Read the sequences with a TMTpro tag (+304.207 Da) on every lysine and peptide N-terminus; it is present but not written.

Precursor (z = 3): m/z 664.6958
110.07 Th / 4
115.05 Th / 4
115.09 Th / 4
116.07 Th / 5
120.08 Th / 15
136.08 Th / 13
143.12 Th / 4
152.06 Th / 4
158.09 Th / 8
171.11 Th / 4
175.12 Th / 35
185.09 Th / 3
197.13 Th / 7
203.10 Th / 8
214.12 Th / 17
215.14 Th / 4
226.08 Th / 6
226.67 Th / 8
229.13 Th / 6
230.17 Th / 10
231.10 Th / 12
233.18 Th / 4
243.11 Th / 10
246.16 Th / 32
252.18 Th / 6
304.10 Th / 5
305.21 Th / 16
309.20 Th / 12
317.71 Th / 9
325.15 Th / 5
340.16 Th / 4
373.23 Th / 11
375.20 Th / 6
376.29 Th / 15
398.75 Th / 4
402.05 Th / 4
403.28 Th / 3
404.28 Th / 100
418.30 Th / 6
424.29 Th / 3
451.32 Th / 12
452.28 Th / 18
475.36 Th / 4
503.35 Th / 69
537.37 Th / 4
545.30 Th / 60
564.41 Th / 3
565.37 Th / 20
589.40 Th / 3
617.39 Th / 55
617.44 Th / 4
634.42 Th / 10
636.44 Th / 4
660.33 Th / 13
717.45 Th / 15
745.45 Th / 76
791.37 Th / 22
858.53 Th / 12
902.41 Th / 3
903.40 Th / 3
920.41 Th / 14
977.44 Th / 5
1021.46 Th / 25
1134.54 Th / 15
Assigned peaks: 175.12 = y1 | 246.16 = y2 | 375.20 = y3 | 545.30 = y5 | 660.33 = y6 | 791.37 = y7 | 920.41 = y8 | 1021.46 = y9 | 1134.54 = y10 | 404.28 = b1 | 503.35 = b2 | 617.39 = b3 | 745.45 = b4 | 858.53 = b5 | 158.09 = y1-NH3 | 229.13 = y2-NH3 | 902.41 = y8-H2O | 376.29 = a1 | 475.36 = a2 | 589.40 = a3 | 717.45 = a4 | 143.12 = internal GL-CO | 171.11 = internal GL | 197.13 = internal LT-H2O | 203.10 = internal TE-CO | 214.12 = internal VN | 215.14 = internal LT | 231.10 = internal TE | 243.11 = internal NQ | 304.10 = internal MDG | 305.21 = tag ion | 903.40 = y8-H2O iso1
Assignment: VVNQLLTEMDGLEAR [near certain, 99%]
Modified residues: only the fixed ones
Calculated mass: 1991.0682 Da
Intensity explained: 75%
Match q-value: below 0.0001
Species: Homo sapiens
Precursor neutral mass: 1991.066 Da
Residues whose order the peaks leave open: G11-L12

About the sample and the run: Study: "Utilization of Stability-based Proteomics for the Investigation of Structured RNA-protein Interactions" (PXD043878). Taxonomy: Homo sapiens. The sample: strain: LNCaP; material: nuclear lysate. Protein digestion was performed with trypsin. Tandem mass spectra were obtained on Orbitrap Exploris 480 by means of HCD fragmentation.